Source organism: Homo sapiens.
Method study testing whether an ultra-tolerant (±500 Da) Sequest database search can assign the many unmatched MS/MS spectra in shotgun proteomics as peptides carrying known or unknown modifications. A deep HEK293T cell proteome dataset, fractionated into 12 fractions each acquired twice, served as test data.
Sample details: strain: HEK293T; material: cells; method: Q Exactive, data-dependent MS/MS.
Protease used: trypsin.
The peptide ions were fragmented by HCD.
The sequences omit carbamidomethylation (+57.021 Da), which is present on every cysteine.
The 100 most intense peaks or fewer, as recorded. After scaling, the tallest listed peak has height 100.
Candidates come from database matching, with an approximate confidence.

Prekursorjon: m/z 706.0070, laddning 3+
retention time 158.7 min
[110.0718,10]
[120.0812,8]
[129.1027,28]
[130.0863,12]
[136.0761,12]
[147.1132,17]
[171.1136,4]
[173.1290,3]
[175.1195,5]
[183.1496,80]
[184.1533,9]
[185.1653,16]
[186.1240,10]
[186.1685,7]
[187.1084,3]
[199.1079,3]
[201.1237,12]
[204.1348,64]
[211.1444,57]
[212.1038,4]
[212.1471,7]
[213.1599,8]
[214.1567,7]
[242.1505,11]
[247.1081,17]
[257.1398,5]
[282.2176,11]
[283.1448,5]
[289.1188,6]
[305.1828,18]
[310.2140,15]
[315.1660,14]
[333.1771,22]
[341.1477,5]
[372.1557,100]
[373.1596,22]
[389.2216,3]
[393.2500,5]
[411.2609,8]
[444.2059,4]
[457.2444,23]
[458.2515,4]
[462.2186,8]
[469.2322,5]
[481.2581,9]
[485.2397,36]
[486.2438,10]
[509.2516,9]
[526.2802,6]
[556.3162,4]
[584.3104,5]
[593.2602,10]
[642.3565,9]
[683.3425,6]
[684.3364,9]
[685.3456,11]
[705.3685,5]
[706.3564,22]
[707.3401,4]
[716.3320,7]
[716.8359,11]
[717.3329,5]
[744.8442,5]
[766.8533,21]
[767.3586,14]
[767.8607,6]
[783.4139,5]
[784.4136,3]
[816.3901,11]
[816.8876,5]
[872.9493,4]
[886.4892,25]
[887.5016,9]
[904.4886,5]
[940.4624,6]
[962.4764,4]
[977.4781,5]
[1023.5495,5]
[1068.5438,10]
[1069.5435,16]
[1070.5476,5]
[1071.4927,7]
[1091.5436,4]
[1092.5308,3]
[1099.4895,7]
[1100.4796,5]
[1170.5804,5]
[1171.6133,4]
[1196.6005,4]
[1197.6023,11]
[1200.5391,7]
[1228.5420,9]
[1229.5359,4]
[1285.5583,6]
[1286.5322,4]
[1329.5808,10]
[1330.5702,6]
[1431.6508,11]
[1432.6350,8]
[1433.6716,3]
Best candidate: [Gln->pyro-Glu]-QYPLVTPNEERNVMEEGK
Probability: 0.99
Next best: none close
Modifications: cyclisation to pyroglutamate on the N-terminus
Precursor error: +2.3 ppm
Matched intensity: 48%
Bonds covered: 10 of 17
From protein: Coatomer subunit beta' (COPB2, P35606)
Position in protein: 823-840
Organism: Homo sapiens
Explained peaks: 129.1027 = y1-H2O, 130.0863 = y1-NH3, 136.0761 = imm Y, 147.1132 = y1, 186.1240 = y2-H2O, 187.1084 = y2-NH3, 204.1348 = y2, 247.1081 = a2, 310.2140 = internal PLV, 315.1660 = y3-H2O, 333.1771 = y3, 341.1477 = internal PNE, 372.1557 = b3, 373.1596 = b3 iso1, 411.2609 = internal PLVT, 444.2059 = y4-H2O, 457.2444 = a4, 458.2515 = a4 iso1, 462.2186 = y4, 485.2397 = b4, 486.2438 = b4 iso1, 556.3162 = a5, 584.3104 = b5, 593.2602 = y5, 716.3320 = y12++, 716.8359 = y12++ iso1, 717.3329 = y12++ iso2, 766.8533 = y13++, 767.3586 = y13++ iso1, 767.8607 = y13++ iso2, 816.3901 = y14++, 816.8876 = y14++ iso1, 962.4764 = y8, 1431.6508 = y12